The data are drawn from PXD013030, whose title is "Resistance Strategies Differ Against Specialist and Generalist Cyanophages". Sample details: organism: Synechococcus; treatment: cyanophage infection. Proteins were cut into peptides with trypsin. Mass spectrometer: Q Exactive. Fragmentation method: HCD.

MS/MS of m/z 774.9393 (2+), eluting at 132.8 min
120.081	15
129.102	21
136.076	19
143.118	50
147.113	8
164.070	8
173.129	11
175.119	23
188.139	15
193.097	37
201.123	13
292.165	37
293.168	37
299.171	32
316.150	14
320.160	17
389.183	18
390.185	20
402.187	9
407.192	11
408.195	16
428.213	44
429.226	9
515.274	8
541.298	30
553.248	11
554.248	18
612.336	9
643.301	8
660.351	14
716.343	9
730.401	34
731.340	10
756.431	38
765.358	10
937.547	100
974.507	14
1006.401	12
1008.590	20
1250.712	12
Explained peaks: y1-H2O (129.10); a1 (143.12); y1 (147.11); b2 (299.17); b3 (428.21); b4 (541.30); b5 (612.34); y9 (937.55); y10 (1008.59); y12 (1250.71)
Matches:
1. [Carbamidomethyl]-LQELAPPGAVQQLK | low
Observed mass: 1547.864 Da